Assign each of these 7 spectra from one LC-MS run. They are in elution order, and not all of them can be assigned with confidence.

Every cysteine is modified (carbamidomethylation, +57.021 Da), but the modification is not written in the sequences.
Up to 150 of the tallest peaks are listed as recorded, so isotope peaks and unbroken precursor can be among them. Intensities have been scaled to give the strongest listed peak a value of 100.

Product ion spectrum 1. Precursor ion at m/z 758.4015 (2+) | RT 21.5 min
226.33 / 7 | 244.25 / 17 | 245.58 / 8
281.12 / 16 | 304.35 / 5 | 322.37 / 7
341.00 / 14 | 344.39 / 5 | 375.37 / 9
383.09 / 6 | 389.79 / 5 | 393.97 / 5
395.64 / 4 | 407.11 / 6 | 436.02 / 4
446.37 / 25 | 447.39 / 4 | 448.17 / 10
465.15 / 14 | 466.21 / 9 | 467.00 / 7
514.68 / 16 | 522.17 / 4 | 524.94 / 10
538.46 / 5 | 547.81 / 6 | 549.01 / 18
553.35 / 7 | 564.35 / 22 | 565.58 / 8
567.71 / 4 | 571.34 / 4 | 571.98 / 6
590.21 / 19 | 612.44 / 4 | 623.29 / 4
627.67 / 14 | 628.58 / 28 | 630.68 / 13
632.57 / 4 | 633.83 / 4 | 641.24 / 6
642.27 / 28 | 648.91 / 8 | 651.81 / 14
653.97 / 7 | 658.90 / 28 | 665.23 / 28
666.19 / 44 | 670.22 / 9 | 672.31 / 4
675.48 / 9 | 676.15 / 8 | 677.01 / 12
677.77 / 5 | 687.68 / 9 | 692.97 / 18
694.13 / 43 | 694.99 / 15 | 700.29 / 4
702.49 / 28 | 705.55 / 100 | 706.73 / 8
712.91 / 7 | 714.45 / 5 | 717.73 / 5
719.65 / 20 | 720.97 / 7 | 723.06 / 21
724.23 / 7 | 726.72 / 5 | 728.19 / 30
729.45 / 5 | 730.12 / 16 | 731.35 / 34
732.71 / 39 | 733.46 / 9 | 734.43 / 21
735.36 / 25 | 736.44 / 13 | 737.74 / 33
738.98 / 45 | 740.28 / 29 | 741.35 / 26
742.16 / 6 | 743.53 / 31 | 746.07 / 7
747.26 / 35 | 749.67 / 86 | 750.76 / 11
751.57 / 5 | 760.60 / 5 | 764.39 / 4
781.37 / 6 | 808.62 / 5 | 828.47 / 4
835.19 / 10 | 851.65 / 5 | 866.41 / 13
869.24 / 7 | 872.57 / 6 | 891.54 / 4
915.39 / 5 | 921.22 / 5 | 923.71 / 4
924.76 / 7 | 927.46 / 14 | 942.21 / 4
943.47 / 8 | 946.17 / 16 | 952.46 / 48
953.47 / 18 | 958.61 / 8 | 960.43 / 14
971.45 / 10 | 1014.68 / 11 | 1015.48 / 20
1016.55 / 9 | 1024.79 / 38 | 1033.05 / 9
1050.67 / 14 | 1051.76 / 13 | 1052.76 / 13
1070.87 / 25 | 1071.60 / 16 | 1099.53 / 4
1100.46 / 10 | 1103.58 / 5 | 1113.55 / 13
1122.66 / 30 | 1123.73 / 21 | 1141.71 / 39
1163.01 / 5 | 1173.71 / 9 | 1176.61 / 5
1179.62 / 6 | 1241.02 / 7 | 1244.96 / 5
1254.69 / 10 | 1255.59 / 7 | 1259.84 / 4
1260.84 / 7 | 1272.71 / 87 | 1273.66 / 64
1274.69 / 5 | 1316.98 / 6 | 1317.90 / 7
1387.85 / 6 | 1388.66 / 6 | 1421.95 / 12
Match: KAGHAVTIYEAMPK
Probability: 99%
Modifications: none | Calculated monoisotopic mass: 1514.7915 Da | Matched intensity: 26% | Order not shown by the fragments: I8-E10, P13-K14
Peak assignments: y2 (244.25) | y3 (375.37) | y4 (446.37) | y8 (952.46) | y10 (1122.66) | y11 (1259.84) | y11 2+ (630.68) | y12 2+ (658.90) | y13 (1387.85) | b5 (465.15) | b6 (564.35) | b7 (665.23) | b11 (1141.71) | b12 (1272.71) | b5-NH3 (448.17) | b8-H2O (760.60) | b9-H2O (923.71) | b12-H2O (1254.69) | parent-H2O 2+ (749.67) | y8 13C (953.47) | b12 13C (1273.66)

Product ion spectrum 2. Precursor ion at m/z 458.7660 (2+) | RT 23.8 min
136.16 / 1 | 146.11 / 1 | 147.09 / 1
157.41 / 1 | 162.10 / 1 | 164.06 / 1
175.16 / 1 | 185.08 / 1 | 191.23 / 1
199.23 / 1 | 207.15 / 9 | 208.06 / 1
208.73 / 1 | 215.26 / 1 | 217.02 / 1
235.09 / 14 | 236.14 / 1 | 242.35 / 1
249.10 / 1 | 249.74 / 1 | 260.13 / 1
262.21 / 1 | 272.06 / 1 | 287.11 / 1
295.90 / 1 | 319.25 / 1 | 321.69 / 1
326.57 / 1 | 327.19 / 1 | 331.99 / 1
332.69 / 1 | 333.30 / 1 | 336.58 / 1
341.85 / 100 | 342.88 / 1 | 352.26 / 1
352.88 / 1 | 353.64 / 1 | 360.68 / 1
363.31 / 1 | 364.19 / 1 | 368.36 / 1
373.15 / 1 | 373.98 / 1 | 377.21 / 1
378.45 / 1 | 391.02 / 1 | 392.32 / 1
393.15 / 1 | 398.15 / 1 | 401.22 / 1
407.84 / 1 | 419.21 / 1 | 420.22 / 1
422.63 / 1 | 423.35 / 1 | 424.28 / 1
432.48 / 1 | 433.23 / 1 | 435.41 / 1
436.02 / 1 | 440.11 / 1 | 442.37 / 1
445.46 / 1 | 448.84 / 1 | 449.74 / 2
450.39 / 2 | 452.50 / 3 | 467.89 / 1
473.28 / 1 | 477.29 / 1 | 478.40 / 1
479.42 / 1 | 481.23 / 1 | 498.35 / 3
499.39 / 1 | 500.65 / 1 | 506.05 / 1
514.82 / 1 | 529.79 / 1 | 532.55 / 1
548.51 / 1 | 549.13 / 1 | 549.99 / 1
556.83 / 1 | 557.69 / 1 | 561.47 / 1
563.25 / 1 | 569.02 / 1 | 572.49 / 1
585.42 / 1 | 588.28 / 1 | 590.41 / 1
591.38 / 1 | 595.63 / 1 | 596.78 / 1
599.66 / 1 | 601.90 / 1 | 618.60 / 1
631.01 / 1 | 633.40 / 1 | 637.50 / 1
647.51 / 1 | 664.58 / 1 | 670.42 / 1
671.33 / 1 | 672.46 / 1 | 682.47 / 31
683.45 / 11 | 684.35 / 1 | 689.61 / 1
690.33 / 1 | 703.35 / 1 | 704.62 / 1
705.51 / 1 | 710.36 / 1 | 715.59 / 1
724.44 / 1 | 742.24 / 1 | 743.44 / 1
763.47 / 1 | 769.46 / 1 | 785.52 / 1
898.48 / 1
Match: YAPSPLLR
Probability: 90%
Modifications: none | Calculated monoisotopic mass: 915.5178 Da | Matched intensity: 81% | Protein match: 3-hydroxybutyryl-CoA dehydrogenase (B2M23_01185, A0AAC9QR95) | Order not shown by the fragments: Y1-A2, P3-R8
Peak assignments: y6 (682.47) | y6 2+ (341.85) | b2 (235.09) | a2 (207.15) | parent-H2O 2+ (449.74) | y6 13C (683.45)

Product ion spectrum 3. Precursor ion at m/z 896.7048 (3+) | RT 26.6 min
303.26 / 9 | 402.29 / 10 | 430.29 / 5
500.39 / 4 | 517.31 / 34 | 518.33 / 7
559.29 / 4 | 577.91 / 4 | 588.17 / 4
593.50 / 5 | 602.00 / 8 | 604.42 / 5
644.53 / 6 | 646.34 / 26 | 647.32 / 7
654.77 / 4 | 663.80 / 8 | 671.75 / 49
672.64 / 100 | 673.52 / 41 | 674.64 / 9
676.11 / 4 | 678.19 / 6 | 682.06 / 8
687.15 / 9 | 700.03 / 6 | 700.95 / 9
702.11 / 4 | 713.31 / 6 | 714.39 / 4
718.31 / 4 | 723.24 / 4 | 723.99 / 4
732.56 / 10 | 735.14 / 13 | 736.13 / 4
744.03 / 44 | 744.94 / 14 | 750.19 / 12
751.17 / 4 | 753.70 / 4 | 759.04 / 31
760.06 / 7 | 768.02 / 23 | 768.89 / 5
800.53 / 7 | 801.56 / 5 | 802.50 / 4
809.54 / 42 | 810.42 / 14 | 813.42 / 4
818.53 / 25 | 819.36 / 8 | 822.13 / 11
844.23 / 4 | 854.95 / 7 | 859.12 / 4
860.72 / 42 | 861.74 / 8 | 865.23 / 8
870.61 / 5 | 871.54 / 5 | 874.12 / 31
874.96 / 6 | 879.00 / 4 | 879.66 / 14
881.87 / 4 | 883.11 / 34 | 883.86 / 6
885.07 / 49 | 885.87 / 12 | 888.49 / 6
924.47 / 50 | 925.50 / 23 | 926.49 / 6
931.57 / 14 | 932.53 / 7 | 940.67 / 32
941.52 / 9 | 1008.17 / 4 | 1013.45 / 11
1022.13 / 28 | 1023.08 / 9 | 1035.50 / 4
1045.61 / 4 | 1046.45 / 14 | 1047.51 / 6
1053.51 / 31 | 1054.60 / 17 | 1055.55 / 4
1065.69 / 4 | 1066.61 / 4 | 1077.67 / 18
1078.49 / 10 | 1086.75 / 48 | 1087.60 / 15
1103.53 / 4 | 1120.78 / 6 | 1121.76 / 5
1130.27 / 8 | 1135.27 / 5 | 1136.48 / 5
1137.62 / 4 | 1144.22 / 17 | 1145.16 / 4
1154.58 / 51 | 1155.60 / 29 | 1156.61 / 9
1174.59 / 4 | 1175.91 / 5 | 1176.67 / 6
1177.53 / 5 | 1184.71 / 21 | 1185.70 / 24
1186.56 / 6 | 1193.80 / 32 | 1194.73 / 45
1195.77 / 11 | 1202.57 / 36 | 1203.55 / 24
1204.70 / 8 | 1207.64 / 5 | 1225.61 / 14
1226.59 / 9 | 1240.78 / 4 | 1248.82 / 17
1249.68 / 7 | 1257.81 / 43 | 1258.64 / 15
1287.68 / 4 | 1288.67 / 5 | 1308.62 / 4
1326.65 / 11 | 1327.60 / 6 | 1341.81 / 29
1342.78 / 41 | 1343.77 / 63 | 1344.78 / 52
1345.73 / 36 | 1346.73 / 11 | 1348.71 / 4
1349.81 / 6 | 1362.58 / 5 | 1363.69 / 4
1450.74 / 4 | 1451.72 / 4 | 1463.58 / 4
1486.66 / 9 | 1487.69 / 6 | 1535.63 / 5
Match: NWEEKDEDGVCTATEDYEDVQR
Probability: 99%
Modifications: only the fixed ones | Calculated monoisotopic mass: 2687.0929 Da | Matched intensity: 49% | Protein match: tRNA-specific 2-thiouridylase MnmA (mnmA, A0AAC9QVR7) | Order not shown by the fragments: K5-E7
Peak assignments: y2 (303.26) | y3 (402.29) | y4 (517.31) | y5 (646.34) | y7 (924.47) | y8 (1053.51) | y9 (1154.58) | y10 (1225.61) | y11 (1326.65) | y12 (1486.66) | y12 2+ (744.03) | y14 2+ (822.13) | y15 2+ (879.66) | y18 2+ (1065.69) | y20 2+ (1194.73) | y21 2+ (1287.68) | b3 (430.29) | b4 (559.29) | b8 (1046.45) | b9 (1103.53) | b10 (1202.57) | b10 2+ (602.00) | b11 (1362.58) | b12 (1463.58) | b12 2+ (732.56) | b13 2+ (768.02) | b14 2+ (818.53) | b15 2+ (883.11) | b16 2+ (940.67) | b17 2+ (1022.13) | b18 2+ (1086.75) | b19 2+ (1144.22) | b20 2+ (1193.80) | b21 2+ (1257.81) | y8-H2O (1035.50) | b13-H2O 2+ (759.04) | b15-H2O 2+ (874.12) | b18-H2O 2+ (1077.67) | b20-H2O 2+ (1184.71) | y6 or b14-H2O 2+ (809.54) | b16-H2O 2+ or b7 (931.57) | y4 13C (518.33) | y5 13C (647.32) | y7 13C (925.50) | b8 13C (1047.51) | y8 13C (1054.60) | y9 13C (1155.60) | b10 13C (1203.55) | y10 13C (1226.59) | y11 13C (1327.60) | b11 13C (1363.69) | y12 13C (1487.69)

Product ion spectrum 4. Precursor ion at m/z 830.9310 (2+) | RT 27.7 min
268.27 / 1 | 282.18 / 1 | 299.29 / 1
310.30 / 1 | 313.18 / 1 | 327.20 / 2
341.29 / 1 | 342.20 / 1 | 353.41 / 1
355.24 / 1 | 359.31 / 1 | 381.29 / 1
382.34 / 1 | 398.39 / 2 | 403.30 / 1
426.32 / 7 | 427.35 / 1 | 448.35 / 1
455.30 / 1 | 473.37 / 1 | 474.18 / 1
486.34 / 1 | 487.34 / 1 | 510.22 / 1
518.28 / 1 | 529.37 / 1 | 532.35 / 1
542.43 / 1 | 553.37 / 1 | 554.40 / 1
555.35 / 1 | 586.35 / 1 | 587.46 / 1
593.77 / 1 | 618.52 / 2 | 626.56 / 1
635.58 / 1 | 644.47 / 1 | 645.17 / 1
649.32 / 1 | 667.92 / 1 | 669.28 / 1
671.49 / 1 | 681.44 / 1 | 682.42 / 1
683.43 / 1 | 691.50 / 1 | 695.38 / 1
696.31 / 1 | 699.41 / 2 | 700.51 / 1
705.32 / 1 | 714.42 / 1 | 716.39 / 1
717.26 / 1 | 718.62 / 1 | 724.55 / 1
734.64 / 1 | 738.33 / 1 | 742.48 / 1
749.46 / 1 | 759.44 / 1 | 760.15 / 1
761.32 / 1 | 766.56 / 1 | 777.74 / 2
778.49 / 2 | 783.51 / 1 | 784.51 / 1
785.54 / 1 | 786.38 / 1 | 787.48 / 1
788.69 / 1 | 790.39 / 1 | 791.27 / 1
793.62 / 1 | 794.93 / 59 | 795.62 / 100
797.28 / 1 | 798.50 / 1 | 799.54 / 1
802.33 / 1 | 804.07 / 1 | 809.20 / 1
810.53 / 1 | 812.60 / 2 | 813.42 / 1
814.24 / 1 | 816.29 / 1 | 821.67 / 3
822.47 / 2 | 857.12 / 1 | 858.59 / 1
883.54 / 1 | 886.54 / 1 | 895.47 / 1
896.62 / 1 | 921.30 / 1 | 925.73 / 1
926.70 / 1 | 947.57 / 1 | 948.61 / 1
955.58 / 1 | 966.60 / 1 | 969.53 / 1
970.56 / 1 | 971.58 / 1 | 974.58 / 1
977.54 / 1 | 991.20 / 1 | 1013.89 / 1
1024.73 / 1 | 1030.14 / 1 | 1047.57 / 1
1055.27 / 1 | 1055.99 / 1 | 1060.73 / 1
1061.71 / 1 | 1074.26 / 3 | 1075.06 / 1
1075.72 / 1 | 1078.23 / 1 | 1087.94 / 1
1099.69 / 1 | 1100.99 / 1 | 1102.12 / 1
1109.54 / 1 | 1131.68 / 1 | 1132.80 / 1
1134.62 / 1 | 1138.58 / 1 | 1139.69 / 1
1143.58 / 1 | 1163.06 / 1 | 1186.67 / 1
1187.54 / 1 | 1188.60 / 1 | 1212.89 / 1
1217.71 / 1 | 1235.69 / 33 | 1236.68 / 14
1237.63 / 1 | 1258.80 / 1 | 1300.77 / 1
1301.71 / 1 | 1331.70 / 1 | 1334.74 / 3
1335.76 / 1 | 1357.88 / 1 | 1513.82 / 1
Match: AAALVPNETVYEVER
Probability: 60%
Peak assignments: y10 (1235.69) | y11 (1334.74) | y14 2+ (795.62) | b4 (327.20) | b5 (426.32) | a5 (398.39) | b5 13C (427.35) | y10 13C (1236.68) | y11 13C (1335.76)

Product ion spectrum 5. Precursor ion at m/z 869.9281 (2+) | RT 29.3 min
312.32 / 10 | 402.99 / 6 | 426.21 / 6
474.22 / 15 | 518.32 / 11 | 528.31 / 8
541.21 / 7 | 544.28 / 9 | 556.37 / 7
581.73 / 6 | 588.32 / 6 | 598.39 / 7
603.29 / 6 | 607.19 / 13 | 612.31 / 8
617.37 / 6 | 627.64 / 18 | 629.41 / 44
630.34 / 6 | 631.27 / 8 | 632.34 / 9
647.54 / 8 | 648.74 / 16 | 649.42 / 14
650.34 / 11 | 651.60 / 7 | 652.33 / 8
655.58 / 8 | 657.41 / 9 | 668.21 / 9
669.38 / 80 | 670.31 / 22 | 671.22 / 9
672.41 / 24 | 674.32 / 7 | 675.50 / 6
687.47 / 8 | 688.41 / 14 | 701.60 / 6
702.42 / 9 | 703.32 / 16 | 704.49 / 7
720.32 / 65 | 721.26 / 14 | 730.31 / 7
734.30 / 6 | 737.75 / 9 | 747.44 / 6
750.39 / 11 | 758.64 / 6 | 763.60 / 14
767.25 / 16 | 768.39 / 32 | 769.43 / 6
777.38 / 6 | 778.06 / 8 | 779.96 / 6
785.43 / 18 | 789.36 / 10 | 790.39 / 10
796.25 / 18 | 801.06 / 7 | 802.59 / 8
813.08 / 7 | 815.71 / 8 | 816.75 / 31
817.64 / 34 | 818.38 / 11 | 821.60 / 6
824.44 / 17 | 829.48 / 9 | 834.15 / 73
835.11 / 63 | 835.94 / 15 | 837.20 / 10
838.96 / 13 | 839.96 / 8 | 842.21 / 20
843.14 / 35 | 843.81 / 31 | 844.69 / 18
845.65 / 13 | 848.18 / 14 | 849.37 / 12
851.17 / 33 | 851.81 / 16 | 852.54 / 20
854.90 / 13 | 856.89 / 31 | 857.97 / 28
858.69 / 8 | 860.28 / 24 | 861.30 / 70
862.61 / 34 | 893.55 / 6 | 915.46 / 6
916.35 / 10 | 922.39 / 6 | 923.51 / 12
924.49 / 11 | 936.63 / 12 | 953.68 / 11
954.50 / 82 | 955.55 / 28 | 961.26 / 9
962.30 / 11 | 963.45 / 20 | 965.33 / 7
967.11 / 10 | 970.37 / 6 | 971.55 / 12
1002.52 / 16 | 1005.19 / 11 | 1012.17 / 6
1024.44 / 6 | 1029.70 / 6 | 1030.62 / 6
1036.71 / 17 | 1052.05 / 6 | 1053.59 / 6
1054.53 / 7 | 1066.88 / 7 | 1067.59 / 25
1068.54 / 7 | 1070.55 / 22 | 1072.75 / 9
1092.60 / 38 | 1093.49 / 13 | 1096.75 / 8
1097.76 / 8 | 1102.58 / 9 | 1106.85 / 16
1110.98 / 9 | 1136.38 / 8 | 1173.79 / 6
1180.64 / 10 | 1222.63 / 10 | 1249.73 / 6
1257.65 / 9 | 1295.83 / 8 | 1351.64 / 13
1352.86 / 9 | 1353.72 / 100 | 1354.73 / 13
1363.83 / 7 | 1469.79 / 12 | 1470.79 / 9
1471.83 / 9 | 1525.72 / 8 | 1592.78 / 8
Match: NVTEDLIWVGANDHR
Probability: 99%
Modifications: none | Calculated monoisotopic mass: 1737.8434 Da | Matched intensity: 23% | Order not shown by the fragments: T3-E4, D5-L6, A11-D13, H14-R15
Peak assignments: y2 (312.32) | y5 (612.31) | y6 (669.38) | y7 (768.39) | y8 (954.50) | y9 (1067.59) | y11 (1295.83) | y13 (1525.72) | y13 2+ (763.60) | y14 2+ (813.08) | b6 (672.41) | b7 (785.43) | b8 (971.55) | b9 (1070.55) | y6-NH3 (652.33) | y7-H2O (750.39) | b4-H2O (426.21) | b9-NH3 (1053.59) | y10 or b11-H2O (1180.64) | parent-H2O 2+ (861.30) | y6 13C (670.31) | y7 13C (769.43) | y8 13C (955.55) | y9 13C (1068.54)

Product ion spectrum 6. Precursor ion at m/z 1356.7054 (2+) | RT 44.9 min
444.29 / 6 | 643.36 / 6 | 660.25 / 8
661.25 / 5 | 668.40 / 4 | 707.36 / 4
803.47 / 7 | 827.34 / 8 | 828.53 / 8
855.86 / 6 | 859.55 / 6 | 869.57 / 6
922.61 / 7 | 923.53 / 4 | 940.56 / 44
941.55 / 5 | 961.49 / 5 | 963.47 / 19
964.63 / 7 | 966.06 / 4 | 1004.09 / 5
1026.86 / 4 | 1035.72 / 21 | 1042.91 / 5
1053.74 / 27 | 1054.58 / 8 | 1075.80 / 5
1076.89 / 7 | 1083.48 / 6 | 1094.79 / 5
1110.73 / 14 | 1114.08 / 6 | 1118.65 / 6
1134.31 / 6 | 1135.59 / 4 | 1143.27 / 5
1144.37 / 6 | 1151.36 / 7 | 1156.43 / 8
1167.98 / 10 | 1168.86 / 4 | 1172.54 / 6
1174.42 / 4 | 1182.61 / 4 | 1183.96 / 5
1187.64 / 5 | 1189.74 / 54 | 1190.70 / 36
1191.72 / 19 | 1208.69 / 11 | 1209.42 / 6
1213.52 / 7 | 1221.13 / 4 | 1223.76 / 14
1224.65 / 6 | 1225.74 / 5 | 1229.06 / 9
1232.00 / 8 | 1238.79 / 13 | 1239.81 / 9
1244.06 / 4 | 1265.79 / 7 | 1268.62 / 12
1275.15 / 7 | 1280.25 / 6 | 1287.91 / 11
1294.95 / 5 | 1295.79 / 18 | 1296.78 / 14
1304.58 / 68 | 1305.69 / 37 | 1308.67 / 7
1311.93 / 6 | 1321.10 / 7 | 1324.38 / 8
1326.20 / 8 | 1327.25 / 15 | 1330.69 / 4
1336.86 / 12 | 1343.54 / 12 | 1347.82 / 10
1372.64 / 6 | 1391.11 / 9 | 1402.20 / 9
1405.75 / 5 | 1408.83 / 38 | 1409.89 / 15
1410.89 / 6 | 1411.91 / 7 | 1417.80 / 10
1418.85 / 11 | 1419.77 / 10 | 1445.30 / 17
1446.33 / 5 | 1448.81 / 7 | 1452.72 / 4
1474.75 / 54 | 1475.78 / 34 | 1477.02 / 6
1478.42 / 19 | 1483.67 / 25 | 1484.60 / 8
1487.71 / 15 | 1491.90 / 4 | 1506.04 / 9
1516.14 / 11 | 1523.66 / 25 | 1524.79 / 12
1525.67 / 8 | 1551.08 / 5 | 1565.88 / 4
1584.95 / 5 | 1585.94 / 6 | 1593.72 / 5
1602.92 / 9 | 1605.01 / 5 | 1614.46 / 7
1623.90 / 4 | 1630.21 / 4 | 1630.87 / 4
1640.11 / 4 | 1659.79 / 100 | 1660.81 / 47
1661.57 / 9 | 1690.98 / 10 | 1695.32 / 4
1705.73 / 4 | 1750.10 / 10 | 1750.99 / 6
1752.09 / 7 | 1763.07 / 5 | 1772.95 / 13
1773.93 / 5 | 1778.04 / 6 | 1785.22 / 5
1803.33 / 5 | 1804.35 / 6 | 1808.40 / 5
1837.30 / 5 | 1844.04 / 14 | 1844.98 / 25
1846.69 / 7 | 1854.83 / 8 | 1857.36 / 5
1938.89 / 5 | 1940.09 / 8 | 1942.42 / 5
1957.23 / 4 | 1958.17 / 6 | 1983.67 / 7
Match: IDVDTVILAIGQGIDPEGMDGLELTK
Probability: 45%
Runners-up: IDVDTVILAIGQGIDPEGMDGIELTK - 45%
Peak assignments (best match): y9 (963.47) | y11 (1189.74) | y12 (1304.58) | y13 (1417.80) | y14 (1474.75) | y16 (1659.79) | y17 (1772.95) | y18 (1844.04) | b8 (869.57) | b9 (940.56) | b10 (1053.74) | b11 (1110.73) | b12 (1238.79) | b13 (1295.79) | b14 (1408.83) | b17 (1750.10) | y11-NH3 (1172.54) | y19-NH3 (1940.09) | b10-H2O or y20 2+ (1035.72) | b16-H2O or y15 (1602.92) | parent-H2O 2+ (1347.82) | b9 13C (941.55) | y9 13C (964.63) | b10 13C (1054.58) | y11 13C (1190.70) | b12 13C (1239.81) | b13 13C (1296.78) | y12 13C (1305.69) | b14 13C (1409.89) | y13 13C (1418.85) | y14 13C (1475.78) | y16 13C (1660.81) | b17 13C (1750.99) | y17 13C (1773.93)

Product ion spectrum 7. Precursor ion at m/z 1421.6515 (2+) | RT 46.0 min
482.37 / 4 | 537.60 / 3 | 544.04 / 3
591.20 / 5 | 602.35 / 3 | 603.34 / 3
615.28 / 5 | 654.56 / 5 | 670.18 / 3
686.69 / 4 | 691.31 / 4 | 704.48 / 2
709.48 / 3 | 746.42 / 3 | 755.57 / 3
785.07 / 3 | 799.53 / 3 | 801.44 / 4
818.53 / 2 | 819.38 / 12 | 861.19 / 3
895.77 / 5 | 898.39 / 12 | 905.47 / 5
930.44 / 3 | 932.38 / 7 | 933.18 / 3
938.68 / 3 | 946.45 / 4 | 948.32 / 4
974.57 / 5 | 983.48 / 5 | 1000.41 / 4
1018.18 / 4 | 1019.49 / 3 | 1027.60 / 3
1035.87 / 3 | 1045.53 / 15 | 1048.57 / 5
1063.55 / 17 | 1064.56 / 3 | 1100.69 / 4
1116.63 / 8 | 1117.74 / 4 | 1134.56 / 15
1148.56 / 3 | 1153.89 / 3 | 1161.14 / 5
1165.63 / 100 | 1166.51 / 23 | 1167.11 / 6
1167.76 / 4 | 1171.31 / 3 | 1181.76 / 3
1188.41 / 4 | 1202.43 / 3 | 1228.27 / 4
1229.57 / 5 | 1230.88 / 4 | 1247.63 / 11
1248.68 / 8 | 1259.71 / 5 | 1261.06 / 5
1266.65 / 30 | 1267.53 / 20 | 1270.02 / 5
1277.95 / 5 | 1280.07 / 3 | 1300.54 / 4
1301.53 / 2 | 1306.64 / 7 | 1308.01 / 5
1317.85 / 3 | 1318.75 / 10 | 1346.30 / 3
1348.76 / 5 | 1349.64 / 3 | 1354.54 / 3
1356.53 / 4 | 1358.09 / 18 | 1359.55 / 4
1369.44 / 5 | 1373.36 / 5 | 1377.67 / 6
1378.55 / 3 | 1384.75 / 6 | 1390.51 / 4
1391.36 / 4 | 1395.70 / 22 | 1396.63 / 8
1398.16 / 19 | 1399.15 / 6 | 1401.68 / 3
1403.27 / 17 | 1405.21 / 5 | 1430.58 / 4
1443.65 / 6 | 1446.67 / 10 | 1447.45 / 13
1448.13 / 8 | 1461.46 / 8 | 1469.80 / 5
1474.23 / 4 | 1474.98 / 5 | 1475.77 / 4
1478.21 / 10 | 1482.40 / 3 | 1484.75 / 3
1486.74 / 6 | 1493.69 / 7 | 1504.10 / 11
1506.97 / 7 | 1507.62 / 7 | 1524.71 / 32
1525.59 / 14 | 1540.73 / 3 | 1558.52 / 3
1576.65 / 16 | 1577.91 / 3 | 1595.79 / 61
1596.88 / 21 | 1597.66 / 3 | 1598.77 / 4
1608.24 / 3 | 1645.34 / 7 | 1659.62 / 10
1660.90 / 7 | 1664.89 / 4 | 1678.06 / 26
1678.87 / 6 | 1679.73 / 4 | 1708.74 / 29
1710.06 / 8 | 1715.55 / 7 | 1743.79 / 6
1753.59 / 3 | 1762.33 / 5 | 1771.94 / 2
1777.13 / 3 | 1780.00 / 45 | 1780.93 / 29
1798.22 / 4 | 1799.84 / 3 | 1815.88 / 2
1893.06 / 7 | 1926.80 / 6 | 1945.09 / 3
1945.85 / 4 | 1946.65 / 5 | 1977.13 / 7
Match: ESGDFDADLIALAEETPGIVEDYMNK
Probability: 90%
Modifications: none | Calculated monoisotopic mass: 2841.2902 Da | Matched intensity: 50% | Protein match: Methionine--tRNA ligase (metG, A0AAC9QRZ1) | Order not shown by the fragments: E1-L9, P17-I19, E21-K26
Peak assignments: y6 (799.53) | y7 (898.39) | y10 (1165.63) | y11 (1266.65) | y12 (1395.70) | y13 (1524.71) | y14 (1595.79) | y15 (1708.74) | y16 (1780.00) | y17 (1893.06) | b10 (1063.55) | b11 (1134.56) | b12 (1247.63) | b13 (1318.75) | b15 (1576.65) | b19 (1945.09) | y10-NH3 (1148.56) | y12-H2O (1377.67) | b8-H2O (819.38) | b9-H2O (932.38) | b10-H2O (1045.53) | b11-H2O (1116.63) | b12-H2O (1229.57) | b10 13C (1064.56) | b11-H2O 13C (1117.74) | y10 13C (1166.51) | y11 13C (1267.53) | y12-H2O 13C (1378.55) | y12 13C (1396.63) | y13 13C (1525.59) | y14 13C (1596.88) | y16 13C (1780.93)

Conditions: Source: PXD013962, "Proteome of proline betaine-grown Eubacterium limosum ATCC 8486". Species: Eubacterium limosum. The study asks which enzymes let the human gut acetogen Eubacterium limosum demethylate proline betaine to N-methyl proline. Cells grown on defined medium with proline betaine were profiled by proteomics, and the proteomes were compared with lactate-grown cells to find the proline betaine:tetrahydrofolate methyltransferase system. Anaerobic cultures harvested at OD600 0.45; cryogrinding, RIPA and urea/thiourea lysis, TCA precipitation, trypsin digestion; 2D LC (high-pH C18, 8 fractions, then low-pH C18) on Orbitrap Fusion with CID/ETD ion-trap MS2. Protein cleavage by trypsin. Spectra from Orbitrap Fusion. Expect fragment mass errors of up to 0.5 m/z.